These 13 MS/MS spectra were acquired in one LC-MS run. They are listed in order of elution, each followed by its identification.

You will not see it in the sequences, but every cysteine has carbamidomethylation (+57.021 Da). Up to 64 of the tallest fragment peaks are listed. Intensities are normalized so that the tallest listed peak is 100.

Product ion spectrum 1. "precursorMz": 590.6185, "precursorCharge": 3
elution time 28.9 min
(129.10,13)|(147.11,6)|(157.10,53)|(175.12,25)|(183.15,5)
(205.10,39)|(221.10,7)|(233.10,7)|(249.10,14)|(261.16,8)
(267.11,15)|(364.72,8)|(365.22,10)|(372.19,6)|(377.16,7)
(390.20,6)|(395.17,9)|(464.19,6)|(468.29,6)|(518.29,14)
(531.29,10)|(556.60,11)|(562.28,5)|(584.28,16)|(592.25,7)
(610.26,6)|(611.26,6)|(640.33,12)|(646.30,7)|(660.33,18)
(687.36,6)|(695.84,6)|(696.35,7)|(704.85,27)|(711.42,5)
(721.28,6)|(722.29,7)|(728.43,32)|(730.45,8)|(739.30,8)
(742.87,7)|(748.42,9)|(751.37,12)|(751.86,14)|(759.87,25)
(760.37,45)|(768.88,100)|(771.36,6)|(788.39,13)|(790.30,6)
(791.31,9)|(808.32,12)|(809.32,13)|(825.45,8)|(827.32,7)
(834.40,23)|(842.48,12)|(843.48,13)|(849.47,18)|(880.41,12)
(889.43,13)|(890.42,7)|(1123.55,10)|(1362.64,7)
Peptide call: TMQERPHTQEQLDR at M+1
Est. probability: 0.99
Marked peaks: 175.12 (y1+), 205.10 (a2+), 233.10 (b2+), 531.29 (y4+), 556.60 (y13+++), 562.28 (y9++), 584.28 (precursor-H2O+++), 640.33 (y10++), 646.30 (b5+), 660.33 (y5+), 695.84 (y11-H2O++), 696.35 (y11-H2O++ isotope), 704.85 (y11++), 759.87 (y12-H2O++), 760.37 (y12-NH3++), 768.88 (y12++), 771.36 (y6-NH3+), 788.39 (y6+), 834.40 (y13++), 880.41 (b7+), 889.43 (y7+), 1123.55 (y9+)

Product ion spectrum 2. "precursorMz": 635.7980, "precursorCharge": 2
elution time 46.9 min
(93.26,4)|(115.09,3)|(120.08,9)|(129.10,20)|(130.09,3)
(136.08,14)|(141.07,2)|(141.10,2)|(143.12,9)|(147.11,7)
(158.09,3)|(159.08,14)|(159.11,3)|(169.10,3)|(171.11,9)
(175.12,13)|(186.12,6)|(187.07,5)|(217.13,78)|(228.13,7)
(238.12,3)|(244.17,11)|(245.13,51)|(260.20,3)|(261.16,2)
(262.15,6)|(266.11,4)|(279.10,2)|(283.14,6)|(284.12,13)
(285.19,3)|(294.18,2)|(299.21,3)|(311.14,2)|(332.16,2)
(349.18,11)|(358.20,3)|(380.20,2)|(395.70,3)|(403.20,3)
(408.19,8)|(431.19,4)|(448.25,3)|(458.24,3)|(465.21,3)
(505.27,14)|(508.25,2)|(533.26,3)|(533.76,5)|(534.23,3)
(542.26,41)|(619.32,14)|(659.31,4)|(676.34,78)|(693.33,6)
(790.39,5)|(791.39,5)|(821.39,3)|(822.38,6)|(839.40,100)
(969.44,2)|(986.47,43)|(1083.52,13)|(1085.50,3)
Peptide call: DAPFYGNGVSSR at M+1
Est. probability: 0.99
Marked peaks: 120.08 (imm(F)), 136.08 (imm(Y)), 141.10 (internal AP-CO), 158.09 (y1-NH3+), 159.08 (a2+), 169.10 (internal AP), 175.12 (y1+), 187.07 (b2+), 217.13 (internal PF-CO), 245.13 (internal PF), 262.15 (y2+), 266.11 (b3-H2O+), 283.14 (internal FY-CO), 284.12 (b3+), 311.14 (internal FY), 332.16 (y3-NH3+), 349.18 (y3+), 408.19 (internal PFY), 431.19 (b4+), 448.25 (y4+), 465.21 (internal PFYG), 505.27 (y5+), 533.26 (y10-H2O++), 533.76 (y10-NH3++), 542.26 (y10++), 619.32 (y6+), 659.31 (y7-NH3+), 676.34 (y7+), 821.39 (y8-H2O+), 822.38 (y8-NH3+), 839.40 (y8+), 969.44 (y9-NH3+), 986.47 (y9+), 1083.52 (y10+)

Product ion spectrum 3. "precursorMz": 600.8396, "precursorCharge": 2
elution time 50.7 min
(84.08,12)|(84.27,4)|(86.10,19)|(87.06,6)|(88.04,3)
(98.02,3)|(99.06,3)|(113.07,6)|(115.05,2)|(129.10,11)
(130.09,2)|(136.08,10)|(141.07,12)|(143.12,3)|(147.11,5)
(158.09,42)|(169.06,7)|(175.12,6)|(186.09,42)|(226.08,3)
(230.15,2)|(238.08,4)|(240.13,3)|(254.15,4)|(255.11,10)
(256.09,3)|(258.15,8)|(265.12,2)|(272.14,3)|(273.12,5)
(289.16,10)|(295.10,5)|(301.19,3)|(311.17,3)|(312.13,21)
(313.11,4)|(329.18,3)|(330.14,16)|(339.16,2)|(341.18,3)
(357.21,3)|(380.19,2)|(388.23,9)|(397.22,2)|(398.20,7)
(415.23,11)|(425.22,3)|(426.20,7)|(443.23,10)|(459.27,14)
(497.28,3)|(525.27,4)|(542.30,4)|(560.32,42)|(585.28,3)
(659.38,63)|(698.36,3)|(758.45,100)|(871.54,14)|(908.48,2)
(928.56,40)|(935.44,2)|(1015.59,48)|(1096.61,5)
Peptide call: NASGIVVTAVGGR
Est. probability: 0.99
Marked peaks: 86.10 (imm(L/I)), 87.06 (a1+), 115.05 (internal GG), 158.09 (a2+), 169.06 (b2-NH3+), 175.12 (y1+), 186.09 (b2+), 240.13 (internal SGI-H2O), 255.11 (b3-H2O+), 256.09 (b3-NH3+), 258.15 (internal SGI), 272.14 (y3-NH3+), 273.12 (b3+), 289.16 (y3+), 312.13 (b4-H2O+), 313.11 (b4-NH3+), 329.18 (internal ASGI), 330.14 (b4+), 388.23 (y4+), 415.23 (a5+), 425.22 (b5-H2O+), 426.20 (b5-NH3+), 443.23 (b5+), 459.27 (y5+), 525.27 (b6-NH3+), 542.30 (b6+), 560.32 (y6+), 659.38 (y7+), 758.45 (y8+), 871.54 (y9+), 928.56 (y10+), 1015.59 (y11+)

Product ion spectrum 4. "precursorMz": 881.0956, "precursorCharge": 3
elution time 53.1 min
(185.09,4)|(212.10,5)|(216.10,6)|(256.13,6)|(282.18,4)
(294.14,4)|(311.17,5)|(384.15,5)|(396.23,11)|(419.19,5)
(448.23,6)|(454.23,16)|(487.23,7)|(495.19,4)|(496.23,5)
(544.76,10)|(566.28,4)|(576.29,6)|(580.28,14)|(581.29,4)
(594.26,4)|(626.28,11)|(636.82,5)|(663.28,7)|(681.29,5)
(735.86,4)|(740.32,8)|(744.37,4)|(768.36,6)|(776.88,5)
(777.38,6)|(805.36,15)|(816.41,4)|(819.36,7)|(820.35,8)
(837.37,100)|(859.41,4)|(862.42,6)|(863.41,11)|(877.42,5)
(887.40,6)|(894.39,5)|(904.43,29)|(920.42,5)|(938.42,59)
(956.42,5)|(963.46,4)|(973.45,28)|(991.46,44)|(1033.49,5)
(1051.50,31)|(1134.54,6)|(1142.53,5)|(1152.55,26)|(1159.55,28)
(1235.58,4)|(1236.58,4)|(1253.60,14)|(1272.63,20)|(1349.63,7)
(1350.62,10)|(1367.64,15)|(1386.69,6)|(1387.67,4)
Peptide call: NPVHQNDVSPALNTTLTPNGDGSYK at M+2
Est. probability: 0.99
Marked peaks: 185.09 (internal SP), 212.10 (b2+), 216.10 (internal NT), 256.13 (internal SPA), 282.18 (internal PAL), 294.14 (b3-NH3+), 311.17 (b3+), 384.15 (internal PNGD), 396.23 (internal PALN), 419.19 (y8++), 448.23 (b4+), 454.23 (y4+), 487.23 (b9-H2O++), 496.23 (b9++), 544.76 (b10++), 576.29 (b5+), 580.28 (b11++), 626.28 (y6+), 636.82 (b12++), 740.32 (y7+), 744.37 (b14++), 805.36 (b7+), 819.36 (y8-H2O+), 820.35 (y8-NH3+), 837.37 (y8+), 887.40 (b8-NH3+), 904.43 (b8+), 920.42 (y9-H2O+), 938.42 (y9+), 963.46 (a9+), 973.45 (b9-H2O+), 991.46 (b9+), 1033.49 (y10-H2O+), 1051.50 (y10+), 1134.54 (y11-H2O+), 1142.53 (b11-NH3+), 1152.55 (y11+), 1159.55 (b11+), 1235.58 (y12-H2O+), 1236.58 (y12-NH3+), 1253.60 (y12+), 1272.63 (b12+), 1349.63 (y13-H2O+), 1350.62 (y13-NH3+), 1367.64 (y13+)

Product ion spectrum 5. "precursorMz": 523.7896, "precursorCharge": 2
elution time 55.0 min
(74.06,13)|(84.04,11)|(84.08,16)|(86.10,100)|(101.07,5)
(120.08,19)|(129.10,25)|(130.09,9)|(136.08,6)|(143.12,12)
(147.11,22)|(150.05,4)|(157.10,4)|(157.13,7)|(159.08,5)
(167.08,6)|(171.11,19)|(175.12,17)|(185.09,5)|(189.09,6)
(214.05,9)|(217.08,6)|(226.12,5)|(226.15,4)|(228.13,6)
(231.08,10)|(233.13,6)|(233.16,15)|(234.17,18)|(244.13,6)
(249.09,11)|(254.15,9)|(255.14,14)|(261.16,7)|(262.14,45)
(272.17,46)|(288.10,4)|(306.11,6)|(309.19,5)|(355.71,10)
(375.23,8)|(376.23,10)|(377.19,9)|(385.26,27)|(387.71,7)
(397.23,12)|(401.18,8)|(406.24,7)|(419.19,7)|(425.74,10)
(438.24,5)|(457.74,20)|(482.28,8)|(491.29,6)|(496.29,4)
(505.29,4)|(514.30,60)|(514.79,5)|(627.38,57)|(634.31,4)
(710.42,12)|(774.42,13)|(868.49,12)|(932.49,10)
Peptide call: LGTM(+15.99)IEIPR at M+1
Est. probability: 0.99
Marked peaks: 74.06 (imm(T)), 84.04 (imm(E-H2O)), 86.10 (imm(L/I)), 143.12 (a2+), 159.08 (internal GT), 171.11 (b2+), 175.12 (y1+), 231.08 (internal TM(+15.99)-H2O), 249.09 (internal TM(+15.99)), 254.15 (b3-H2O+), 255.14 (y2-NH3+), 272.17 (y2+), 288.10 (internal GTM(+15.99)-H2O), 306.11 (internal GTM(+15.99)), 355.71 (y6-CH4SO++), 385.26 (y3+), 387.71 (y6++), 401.18 (b4-H2O+), 406.24 (y7-CH4SO++), 419.19 (b4+), 438.24 (y7++), 457.74 (y8-H2O++), 491.29 (precursor-CH4SO++), 496.29 (y4-H2O+), 514.30 (y4+), 627.38 (y5+), 710.42 (y6-CH4SO+), 868.49 (y8-CH4SO+), 932.49 (y8+)

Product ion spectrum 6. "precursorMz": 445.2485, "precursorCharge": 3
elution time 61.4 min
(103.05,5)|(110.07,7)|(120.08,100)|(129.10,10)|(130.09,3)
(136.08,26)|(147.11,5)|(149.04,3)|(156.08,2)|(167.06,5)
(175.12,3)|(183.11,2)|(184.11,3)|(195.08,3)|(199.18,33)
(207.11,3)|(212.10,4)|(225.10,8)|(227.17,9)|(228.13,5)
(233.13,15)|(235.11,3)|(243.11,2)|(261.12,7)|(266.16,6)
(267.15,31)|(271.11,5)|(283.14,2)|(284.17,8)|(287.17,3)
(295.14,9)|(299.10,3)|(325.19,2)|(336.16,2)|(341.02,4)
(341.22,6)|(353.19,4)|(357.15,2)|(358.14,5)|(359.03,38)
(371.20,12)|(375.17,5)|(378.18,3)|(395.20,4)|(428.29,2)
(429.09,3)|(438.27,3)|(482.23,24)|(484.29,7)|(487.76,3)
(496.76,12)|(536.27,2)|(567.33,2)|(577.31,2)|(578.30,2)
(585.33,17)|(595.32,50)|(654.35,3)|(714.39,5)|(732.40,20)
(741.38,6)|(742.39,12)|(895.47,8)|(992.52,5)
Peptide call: LINPYFTLSHK at M+1
Est. probability: 0.99
Marked peaks: 110.07 (imm(H)), 120.08 (imm(F)), 129.10 (y1-H2O+), 130.09 (y1-NH3+), 136.08 (imm(Y)), 147.11 (y1+), 184.11 (internal NP-CO), 199.18 (a2+), 212.10 (internal NP), 225.10 (internal SH), 227.17 (b2+), 228.13 (internal IN), 233.13 (internal PY-CO), 261.12 (internal PY), 266.16 (y2-H2O+), 284.17 (y2+), 325.19 (internal INP), 341.22 (b3+), 371.20 (y3+), 375.17 (internal NPY), 438.27 (b4+), 484.29 (y4+), 487.76 (y8-H2O++), 496.76 (y8++), 567.33 (y5-H2O+), 585.33 (y5+), 714.39 (y6-H2O+), 732.40 (y6+), 895.47 (y7+), 992.52 (y8+)

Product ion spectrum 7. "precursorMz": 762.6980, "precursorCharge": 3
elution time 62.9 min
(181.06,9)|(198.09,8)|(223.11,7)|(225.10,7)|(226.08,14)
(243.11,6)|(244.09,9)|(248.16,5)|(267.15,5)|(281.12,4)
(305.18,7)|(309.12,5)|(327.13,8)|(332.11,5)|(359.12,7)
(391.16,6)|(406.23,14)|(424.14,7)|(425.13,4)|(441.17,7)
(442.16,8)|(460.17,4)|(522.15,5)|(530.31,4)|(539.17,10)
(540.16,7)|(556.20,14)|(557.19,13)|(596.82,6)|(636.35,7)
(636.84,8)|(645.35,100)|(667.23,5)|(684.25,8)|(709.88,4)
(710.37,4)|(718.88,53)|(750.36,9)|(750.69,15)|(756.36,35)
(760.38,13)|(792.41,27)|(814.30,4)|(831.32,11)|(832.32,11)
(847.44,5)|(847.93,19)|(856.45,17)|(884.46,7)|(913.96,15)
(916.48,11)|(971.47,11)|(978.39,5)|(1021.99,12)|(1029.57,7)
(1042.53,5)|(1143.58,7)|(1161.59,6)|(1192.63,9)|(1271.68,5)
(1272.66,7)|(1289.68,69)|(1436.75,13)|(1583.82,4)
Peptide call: QNTDDQFFPYIRPQETGTK at M+1
Est. probability: 0.99
Marked peaks: 225.10 (b2-H2O+), 226.08 (b2-NH3+), 243.11 (b2+), 244.09 (internal DQ), 248.16 (y2+), 305.18 (y3+), 327.13 (b3-NH3+), 332.11 (internal TDD), 359.12 (internal DDQ), 391.16 (internal DQF), 406.23 (y4+), 441.17 (b4-H2O+), 442.16 (b4-NH3+), 460.17 (internal TDDQ), 530.31 (internal PYIR), 556.20 (b5-H2O+), 557.19 (b5-NH3+), 596.82 (y10++), 636.35 (y11-H2O++), 636.84 (y11-NH3++), 645.35 (y11++), 709.88 (y12-H2O++), 710.37 (y12-NH3++), 718.88 (y12++), 756.36 (precursor-H2O+++), 760.38 (y7+), 792.41 (y13++), 831.32 (b7-H2O+), 832.32 (b7-NH3+), 847.44 (y14-H2O++), 847.93 (y14-NH3++), 856.45 (y14++), 913.96 (y15++), 916.48 (y8+), 971.47 (y16++), 978.39 (b8-H2O+), 1021.99 (y17++), 1029.57 (y9+), 1192.63 (y10+), 1271.68 (y11-H2O+), 1272.66 (y11-NH3+), 1289.68 (y11+), 1436.75 (y12+), 1583.82 (y13+)

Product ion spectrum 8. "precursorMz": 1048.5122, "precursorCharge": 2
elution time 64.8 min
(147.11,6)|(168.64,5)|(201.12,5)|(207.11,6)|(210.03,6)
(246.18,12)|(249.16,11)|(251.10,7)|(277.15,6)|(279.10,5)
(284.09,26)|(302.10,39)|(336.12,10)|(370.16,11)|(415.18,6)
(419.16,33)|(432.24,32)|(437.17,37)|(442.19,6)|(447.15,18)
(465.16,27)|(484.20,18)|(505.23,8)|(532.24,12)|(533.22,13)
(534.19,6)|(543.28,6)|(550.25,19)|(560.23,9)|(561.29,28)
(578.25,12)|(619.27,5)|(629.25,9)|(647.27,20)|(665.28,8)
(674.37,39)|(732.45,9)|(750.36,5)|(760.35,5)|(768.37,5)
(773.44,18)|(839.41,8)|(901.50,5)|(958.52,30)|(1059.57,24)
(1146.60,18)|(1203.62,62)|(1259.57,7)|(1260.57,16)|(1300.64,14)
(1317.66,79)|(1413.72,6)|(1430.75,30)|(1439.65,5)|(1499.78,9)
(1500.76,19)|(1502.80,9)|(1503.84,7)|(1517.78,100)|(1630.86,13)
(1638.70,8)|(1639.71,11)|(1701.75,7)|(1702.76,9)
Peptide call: EGDYISLNGSTGQVLEGEVK at M+1
Est. probability: 0.99
Marked peaks: 147.11 (y1+), 201.12 (internal IS), 246.18 (y2+), 249.16 (internal YI-CO), 251.10 (internal DY-CO), 277.15 (internal YI), 279.10 (internal DY), 284.09 (b3-H2O+), 302.10 (b3+), 336.12 (internal GDY), 415.18 (internal EGEV), 432.24 (y4+), 437.17 (a4+), 447.15 (b4-H2O+), 465.16 (b4+), 550.25 (a5+), 560.23 (b5-H2O+), 561.29 (y5+), 578.25 (b5+), 647.27 (b6-H2O+), 665.28 (b6+), 674.37 (y6+), 760.35 (b7-H2O+), 773.44 (y7+), 901.50 (y8+), 958.52 (y9+), 1059.57 (y10+), 1146.60 (y11+), 1203.62 (y12+), 1300.64 (y13-NH3+), 1317.66 (y13+), 1413.72 (y14-NH3+), 1430.75 (y14+), 1499.78 (y15-H2O+), 1500.76 (y15-NH3+), 1517.78 (y15+), 1630.86 (y16+)

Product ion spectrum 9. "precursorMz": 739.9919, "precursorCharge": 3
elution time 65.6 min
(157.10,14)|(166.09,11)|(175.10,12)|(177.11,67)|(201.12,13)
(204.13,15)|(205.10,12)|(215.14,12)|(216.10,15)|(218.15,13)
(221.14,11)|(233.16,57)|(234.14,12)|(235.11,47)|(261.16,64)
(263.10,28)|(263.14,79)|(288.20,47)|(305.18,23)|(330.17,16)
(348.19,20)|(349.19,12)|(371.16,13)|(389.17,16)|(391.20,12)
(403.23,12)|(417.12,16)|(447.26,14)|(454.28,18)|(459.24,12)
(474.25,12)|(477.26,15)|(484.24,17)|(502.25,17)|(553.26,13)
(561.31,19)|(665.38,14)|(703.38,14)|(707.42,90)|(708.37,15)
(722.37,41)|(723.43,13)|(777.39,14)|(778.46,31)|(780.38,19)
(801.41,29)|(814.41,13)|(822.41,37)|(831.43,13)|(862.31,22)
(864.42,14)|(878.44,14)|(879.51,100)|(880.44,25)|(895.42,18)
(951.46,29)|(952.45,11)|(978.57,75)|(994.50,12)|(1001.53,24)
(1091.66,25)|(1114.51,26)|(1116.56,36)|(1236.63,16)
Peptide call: TMDGGDLGDLEYENFNAASAK
Est. probability: 0.90
Marked peaks: 201.12 (y2-NH3+), 205.10 (a2+), 218.15 (y2+), 305.18 (y3+), 447.26 (y5+), 561.31 (y6+), 708.37 (y7+), 822.41 (y8+), 862.31 (b9+), 951.46 (y9+), 1114.51 (y10+)

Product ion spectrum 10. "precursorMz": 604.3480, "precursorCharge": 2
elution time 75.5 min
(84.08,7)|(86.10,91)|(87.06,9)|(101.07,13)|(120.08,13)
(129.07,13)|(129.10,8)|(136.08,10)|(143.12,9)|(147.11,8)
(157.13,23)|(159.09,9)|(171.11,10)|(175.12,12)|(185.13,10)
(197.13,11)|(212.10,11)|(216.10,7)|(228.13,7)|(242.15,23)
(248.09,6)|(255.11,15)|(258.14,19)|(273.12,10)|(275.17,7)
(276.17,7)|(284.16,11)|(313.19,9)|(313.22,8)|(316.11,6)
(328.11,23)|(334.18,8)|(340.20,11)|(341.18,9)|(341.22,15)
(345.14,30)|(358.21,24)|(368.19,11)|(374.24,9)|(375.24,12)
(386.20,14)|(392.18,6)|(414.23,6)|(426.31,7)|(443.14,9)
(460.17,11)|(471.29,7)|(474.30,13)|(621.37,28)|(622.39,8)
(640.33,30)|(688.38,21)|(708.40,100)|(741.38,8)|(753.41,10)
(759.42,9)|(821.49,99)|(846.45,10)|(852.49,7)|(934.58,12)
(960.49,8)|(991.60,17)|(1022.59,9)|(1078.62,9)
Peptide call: GASGLLSFVVTR at M+1
Est. probability: 0.99
Marked peaks: 86.10 (imm(L/I)), 101.07 (a2+), 120.08 (imm(F)), 129.07 (b2+), 143.12 (internal GL-CO), 171.11 (internal GL), 175.12 (y1+), 216.10 (b3+), 255.11 (b4-H2O+), 258.14 (internal SGL), 273.12 (b4+), 276.17 (y2+), 334.18 (internal SFV), 358.21 (y3-NH3+), 368.19 (b5-H2O+), 375.24 (y3+), 386.20 (b5+), 474.30 (y4+), 621.37 (y5+), 708.40 (y6+), 821.49 (y7+), 934.58 (y8+), 991.60 (y9+), 1078.62 (y10+)

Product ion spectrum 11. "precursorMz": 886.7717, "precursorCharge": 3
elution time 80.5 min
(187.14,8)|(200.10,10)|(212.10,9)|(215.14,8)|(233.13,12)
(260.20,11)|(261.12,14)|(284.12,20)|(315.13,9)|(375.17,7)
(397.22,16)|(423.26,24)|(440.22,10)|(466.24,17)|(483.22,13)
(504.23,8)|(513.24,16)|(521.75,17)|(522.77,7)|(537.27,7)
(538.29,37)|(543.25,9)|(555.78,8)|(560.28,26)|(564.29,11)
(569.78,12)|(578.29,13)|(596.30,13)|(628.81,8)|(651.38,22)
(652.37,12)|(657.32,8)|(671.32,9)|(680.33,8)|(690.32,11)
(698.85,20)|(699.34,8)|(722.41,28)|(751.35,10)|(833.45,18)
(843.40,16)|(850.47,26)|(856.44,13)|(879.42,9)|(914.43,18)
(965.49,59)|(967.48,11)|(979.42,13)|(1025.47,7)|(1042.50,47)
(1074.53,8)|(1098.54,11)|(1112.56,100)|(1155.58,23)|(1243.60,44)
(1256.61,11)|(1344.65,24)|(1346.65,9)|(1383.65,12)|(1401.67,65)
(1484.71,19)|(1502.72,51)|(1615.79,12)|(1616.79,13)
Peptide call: YPNGKPADAQLTGTMFDQALDYLK at M+1
Est. probability: 0.99
Marked peaks: 187.14 (internal LT-CO), 200.10 (internal AQ), 212.10 (internal PN), 215.14 (internal LT), 233.13 (a2+), 260.20 (y2+), 261.12 (b2+), 284.12 (internal PAD), 315.13 (internal DAQ), 375.17 (b3+), 397.22 (internal PNGK), 423.26 (y3+), 483.22 (internal PADAQ), 513.24 (b10-NH3++), 521.75 (b10++), 538.29 (y4+), 543.25 (b5-NH3+), 560.28 (b5+), 569.78 (b11-NH3++), 578.29 (b11++), 628.81 (b12++), 651.38 (y5+), 657.32 (b6+), 698.85 (b14-H2O++), 699.34 (b14-NH3++), 722.41 (y6+), 833.45 (y7-NH3+), 843.40 (b8+), 850.47 (y7+), 914.43 (b9+), 965.49 (y8+), 1025.47 (b10-NH3+), 1042.50 (b10+), 1112.56 (y9+), 1155.58 (b11+), 1243.60 (y10+), 1256.61 (b12+), 1344.65 (y11+), 1383.65 (y12-H2O+), 1401.67 (y12+), 1484.71 (y13-H2O+), 1502.72 (y13+), 1615.79 (y14+), 1616.79 (y14+ isotope)

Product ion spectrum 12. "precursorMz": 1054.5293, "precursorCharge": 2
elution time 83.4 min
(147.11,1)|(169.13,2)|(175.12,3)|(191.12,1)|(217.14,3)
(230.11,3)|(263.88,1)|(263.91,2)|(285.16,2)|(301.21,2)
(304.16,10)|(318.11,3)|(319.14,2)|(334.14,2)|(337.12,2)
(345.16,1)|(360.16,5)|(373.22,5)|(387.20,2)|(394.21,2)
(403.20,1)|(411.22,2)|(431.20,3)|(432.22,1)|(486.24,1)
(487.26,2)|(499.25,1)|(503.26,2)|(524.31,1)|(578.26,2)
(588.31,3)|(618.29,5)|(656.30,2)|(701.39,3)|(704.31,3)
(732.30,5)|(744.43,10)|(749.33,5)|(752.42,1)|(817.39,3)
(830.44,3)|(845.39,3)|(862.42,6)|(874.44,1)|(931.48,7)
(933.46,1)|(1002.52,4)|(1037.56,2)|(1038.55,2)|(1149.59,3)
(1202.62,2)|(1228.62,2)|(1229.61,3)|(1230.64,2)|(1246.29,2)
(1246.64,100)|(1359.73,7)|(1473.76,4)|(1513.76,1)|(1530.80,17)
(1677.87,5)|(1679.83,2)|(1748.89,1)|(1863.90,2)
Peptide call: LMDAFGNIPFATELTNPTR
Est. probability: 0.99
Marked peaks: 175.12 (y1+), 217.14 (a2+), 285.16 (internal GNI), 318.11 (internal MDA), 319.14 (internal FGN), 334.14 (internal DAF), 360.16 (b3+), 373.22 (y3+), 403.20 (a4+), 431.20 (b4+), 432.22 (internal FGNI), 487.26 (y4+), 578.26 (b5+), 588.31 (y5+), 701.39 (y6+), 732.30 (b7-NH3+), 749.33 (b7+), 830.44 (y7+), 845.39 (b8-NH3+), 862.42 (b8+), 931.48 (y8+), 1002.52 (y9+), 1149.59 (y10+), 1228.62 (y11-H2O+), 1229.61 (y11-NH3+), 1246.64 (y11+), 1359.73 (y12+), 1473.76 (y13+), 1513.76 (y14-NH3+), 1530.80 (y14+), 1677.87 (y15+), 1748.89 (y16+)

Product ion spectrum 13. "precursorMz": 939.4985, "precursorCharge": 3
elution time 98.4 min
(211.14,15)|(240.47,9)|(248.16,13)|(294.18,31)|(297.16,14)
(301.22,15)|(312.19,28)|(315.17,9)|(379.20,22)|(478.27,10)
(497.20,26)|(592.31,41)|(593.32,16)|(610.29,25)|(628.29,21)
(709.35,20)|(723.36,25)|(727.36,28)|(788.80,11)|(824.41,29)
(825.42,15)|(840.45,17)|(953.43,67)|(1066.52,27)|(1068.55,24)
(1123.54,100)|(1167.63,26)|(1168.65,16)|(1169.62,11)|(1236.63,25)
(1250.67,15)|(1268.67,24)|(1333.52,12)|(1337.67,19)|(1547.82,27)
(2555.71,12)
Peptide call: EGGVGDIVLLDVTPLTLGIETMGGVMTK at M+1
Est. probability: 0.99
Marked peaks: 211.14 (internal PL), 248.16 (y2+), 294.18 (internal TPL-H2O), 312.19 (internal TPL), 379.20 (y3+), 478.27 (y4+), 497.20 (b6-H2O+), 592.31 (y6+), 610.29 (b7-H2O+), 628.29 (b7+), 709.35 (b8-H2O+), 723.36 (y7+), 727.36 (b8+), 824.41 (y8+), 840.45 (b9+), 953.43 (y9+), 1066.52 (y10+), 1068.55 (b11+), 1123.54 (y11+), 1167.63 (b12+), 1236.63 (y12+), 1250.67 (b13-H2O+), 1268.67 (b13+), 1337.67 (y13+), 1547.82 (y15+)

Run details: organism=Segatella baroniae B14. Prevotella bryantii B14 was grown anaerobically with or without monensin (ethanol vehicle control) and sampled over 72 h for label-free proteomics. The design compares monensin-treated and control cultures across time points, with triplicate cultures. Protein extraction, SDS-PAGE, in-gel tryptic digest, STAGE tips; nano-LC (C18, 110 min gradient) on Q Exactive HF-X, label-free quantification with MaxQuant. Sample conditions: strain: B14; material: cells; medium: M2-B. Proteins were subjected to digestion with trypsin. Dissociation method: HCD.